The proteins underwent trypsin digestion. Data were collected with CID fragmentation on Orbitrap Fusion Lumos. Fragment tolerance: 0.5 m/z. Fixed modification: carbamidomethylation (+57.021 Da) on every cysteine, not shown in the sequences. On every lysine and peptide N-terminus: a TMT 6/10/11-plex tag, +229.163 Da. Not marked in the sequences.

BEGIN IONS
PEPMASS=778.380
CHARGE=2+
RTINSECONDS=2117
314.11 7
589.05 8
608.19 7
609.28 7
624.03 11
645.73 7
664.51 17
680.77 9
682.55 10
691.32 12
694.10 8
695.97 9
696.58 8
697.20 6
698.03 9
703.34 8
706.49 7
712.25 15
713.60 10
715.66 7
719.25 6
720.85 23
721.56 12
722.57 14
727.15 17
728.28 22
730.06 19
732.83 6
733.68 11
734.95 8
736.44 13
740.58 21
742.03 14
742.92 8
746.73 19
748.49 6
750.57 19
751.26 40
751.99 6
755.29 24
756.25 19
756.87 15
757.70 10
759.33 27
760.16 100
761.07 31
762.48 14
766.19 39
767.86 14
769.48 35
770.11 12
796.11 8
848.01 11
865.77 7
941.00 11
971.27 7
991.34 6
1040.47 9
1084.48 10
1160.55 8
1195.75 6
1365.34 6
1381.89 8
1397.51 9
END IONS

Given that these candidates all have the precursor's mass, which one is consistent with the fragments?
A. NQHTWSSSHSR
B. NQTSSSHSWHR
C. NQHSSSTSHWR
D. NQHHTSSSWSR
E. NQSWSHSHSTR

Answer: C

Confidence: 95%
Labelled peaks: 1084.48 is y(9); 609.28 is b(3); 696.58 is b(4); 971.27 is b(7); 1195.75 is b(9); 1381.89 is b(10); 1040.47 is b(8)-H2O; 755.29 is y(6)-H2O or a(5); 769.48 is prec-H2O++